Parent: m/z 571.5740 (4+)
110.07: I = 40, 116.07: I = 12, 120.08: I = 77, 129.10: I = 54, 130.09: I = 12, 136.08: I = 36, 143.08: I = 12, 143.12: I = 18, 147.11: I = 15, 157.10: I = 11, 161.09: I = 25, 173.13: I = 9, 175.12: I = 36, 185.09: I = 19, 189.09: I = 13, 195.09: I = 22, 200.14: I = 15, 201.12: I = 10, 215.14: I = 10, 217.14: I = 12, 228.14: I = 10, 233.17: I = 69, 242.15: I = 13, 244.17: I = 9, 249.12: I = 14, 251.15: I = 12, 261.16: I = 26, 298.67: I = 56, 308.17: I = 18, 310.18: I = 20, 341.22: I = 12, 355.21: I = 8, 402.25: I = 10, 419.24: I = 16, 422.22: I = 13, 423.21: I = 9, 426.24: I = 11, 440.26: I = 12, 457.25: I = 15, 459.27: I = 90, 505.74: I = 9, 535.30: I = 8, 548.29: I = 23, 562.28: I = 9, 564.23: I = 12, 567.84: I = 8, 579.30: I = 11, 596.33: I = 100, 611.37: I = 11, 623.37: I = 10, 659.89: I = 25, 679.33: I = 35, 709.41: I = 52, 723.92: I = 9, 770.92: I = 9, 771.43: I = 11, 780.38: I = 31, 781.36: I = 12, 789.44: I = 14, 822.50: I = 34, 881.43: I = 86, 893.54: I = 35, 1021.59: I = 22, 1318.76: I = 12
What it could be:
1. TSNLGHLNKPSIQALIHGLNR - 99%
Theoretical neutral mass: 2282.2607 Da | Mass error: +2.7 ppm | Explained intensity: 51% | Bond coverage: 12 of 20 | Precursor neutral mass: 2282.267 Da
Fragment annotation:
* 110.07 = imm H
* 157.10 = int PS-CO
* 161.09 = a(2)
* 173.13 = int SI-CO
* 175.12 = y(1)
* 185.09 = int PS
* 189.09 = b(2)
* 195.09 = int GH
* 200.14 = int NL-CO
* 201.12 = int SI
* 228.14 = int NL
* 242.15 = int IQ
* 251.15 = int HL
* 298.67 = y(5)++
* 308.17 = int LGH
* 355.21 = y(6)++
* 402.25 = y(3)
* 422.22 = int NLGH
* 426.24 = int PSIQ
* 440.26 = y(12)+++
* 459.27 = y(4)
* 567.84 = y(10)++
* 579.30 = y(5)-NH3
* 596.33 = y(5)
* 623.37 = y(17)+++
* 659.89 = y(12)++
* 709.41 = y(6)
* 822.50 = y(7)
* 893.54 = y(8)
* 1021.59 = y(9)
* 1318.76 = y(12)

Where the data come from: The biological material was derived from Homo sapiens. Fragmentation used: HCD.